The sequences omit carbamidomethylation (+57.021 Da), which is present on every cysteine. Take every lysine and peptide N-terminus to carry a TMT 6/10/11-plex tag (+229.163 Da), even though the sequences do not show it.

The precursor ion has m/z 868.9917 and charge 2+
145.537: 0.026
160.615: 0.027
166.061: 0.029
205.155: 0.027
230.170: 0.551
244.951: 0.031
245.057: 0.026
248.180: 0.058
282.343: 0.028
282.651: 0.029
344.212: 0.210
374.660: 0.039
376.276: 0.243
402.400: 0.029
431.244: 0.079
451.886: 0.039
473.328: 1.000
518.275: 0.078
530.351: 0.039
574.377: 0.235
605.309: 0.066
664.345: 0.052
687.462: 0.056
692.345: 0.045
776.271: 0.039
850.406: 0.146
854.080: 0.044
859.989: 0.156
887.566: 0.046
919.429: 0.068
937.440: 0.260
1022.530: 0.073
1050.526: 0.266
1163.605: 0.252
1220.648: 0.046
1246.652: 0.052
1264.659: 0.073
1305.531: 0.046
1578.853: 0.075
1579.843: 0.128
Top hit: NSSSSGTSLLTPK
How sure: confident, 99%
Monoisotopic mass: 1735.9722 Da
Error: -1.9 ppm
Matched intensity: 83%
Taxon: Homo sapiens
Measured neutral mass: 1735.969 Da
Order taken from the database: G6-T7
Matched peaks: 376.276 -> y1 | 473.328 -> y2 | 574.377 -> y3 | 687.462 -> y4 | 887.566 -> y6 | 344.212 -> b1 | 431.244 -> b2 | 518.275 -> b3 | 605.309 -> b4 | 692.345 -> b5 | 850.406 -> b7 | 937.440 -> b8 | 1050.526 -> b9 | 1163.605 -> b10 | 1264.659 -> b11 | 919.429 -> b8-H2O | 1246.652 -> b11-H2O | 664.345 -> a5 | 1022.530 -> a9 | 859.989 -> p-H2O++ | 230.170 -> intact tag

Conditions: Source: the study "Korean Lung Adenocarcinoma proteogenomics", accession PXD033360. The sample comes from Homo sapiens. Sample conditions: material: lung tissue; clinical group: never-smoker lung adenocarcinoma without EGFR or ALK alteration; extract: tryptic peptides, high-pH reversed-phase fraction, global proteome; fraction: 6. The protein sample was treated with trypsin for digestion. Fragmentation was carried out by HCD, with Q Exactive as the instrument.